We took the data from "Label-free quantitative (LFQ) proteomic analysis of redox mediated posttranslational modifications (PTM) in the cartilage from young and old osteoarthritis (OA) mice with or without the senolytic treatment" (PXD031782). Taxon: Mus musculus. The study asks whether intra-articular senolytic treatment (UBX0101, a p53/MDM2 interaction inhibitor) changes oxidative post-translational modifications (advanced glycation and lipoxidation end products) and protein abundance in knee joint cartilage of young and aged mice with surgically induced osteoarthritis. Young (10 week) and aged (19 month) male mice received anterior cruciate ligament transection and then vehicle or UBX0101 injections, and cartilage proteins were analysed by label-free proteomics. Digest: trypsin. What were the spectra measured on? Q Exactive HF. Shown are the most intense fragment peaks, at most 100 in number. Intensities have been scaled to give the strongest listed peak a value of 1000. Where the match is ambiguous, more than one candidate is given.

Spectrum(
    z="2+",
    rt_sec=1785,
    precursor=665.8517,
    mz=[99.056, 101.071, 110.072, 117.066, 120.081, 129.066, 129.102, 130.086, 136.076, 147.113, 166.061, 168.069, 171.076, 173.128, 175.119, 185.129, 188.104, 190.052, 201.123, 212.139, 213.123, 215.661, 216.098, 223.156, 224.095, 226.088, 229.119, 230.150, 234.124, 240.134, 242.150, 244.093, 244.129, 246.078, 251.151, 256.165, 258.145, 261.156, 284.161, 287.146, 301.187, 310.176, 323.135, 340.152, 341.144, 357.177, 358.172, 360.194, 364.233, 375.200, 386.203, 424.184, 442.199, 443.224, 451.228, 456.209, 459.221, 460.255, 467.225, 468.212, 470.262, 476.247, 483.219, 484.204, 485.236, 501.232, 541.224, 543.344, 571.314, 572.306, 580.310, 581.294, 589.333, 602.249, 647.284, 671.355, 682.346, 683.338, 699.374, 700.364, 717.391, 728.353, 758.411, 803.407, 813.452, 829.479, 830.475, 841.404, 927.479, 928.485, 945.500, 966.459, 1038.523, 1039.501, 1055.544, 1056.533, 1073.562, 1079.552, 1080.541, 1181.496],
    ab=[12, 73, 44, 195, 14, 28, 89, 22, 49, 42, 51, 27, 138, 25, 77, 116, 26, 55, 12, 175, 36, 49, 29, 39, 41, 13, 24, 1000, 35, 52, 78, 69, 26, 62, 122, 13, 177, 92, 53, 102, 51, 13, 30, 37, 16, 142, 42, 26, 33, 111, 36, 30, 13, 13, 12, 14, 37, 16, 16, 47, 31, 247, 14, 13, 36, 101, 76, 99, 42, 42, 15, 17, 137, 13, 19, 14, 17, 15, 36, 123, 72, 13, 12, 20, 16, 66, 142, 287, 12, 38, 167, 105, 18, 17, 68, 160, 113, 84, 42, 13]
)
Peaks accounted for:
- 147.113: y1+
- 261.156: y2+
- 375.200: y3+
- 476.247: y4+
- 589.333: y5+
- 717.391: y6+
- 830.475: y7+
- 945.500: y8+
- 1073.562: y9+
- 258.145: b2+
- 386.203: b3+
- 501.232: b4+
- 129.102: y1-H2O+
- 130.086: y1-NH3+
- 244.129: y2-NH3+
- 358.172: y3-NH3+
- 459.221: y4-NH3+
- 571.314: y5-H2O+
- 572.306: y5-NH3+
- 699.374: y6-H2O+
- 700.364: y6-NH3+
- 813.452: y7-NH3+
- 927.479: y8-H2O+
- 928.485: y8-NH3+
- 1055.544: y9-H2O+
- 1056.533: y9-NH3+
- 240.134: b2-H2O+
- 483.219: b4-H2O+
- 484.204: b4-NH3+
- 117.066: a1+
- 230.150: a2+
- 188.104: TN-CO internal
- 201.123: DL-CO internal
- 216.098: TN internal
- 229.119: DL internal
- 242.150: LQ internal
- 244.093: QD internal
- 357.177: LQD internal
- 443.224: LTNN internal
- 470.262: LQDL internal
- 485.236: QDLQ internal
- 101.071: immonium Q
Peptide call: [Carbamidomethyl]-SLQDLQLTNNK [0.65]
Observed mass: 1329.689 Da